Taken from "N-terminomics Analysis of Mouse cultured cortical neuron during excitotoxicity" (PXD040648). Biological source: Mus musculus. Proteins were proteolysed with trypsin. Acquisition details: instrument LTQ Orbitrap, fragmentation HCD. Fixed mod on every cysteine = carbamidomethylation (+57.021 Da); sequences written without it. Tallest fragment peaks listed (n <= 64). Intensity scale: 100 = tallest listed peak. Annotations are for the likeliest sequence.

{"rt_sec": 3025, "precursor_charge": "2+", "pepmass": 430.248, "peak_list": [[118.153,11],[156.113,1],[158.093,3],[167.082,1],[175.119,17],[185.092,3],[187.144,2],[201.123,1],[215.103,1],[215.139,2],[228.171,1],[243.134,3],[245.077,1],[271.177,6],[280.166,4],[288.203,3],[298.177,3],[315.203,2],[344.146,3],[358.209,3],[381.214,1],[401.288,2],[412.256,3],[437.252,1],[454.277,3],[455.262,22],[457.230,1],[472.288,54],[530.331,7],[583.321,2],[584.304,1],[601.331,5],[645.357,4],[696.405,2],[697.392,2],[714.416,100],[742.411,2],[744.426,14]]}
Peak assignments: {"y1": 175.119, "y6": 744.426, "y4": 530.331, "y2-NH3": 271.177, "y5": 645.357, "int VDE": 344.146, "y1-NH3": 158.093, "y2": 288.203, "a2": 187.144, "y3": 401.288, "b2": 215.139, "int VDEI": 457.230}
Best hit: (+28.03)-SVDEIIR (90%)
Calculated monoisotopic mass: 858.4811 Da
Share of listed intensity explained: 22%
Backbone bonds with an ion: 6 of 6
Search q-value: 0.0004
Protein: Peroxiredoxin-1 (Prdx1, P35700)
Position in protein: 152-158
Precursor neutral mass: 858.481 Da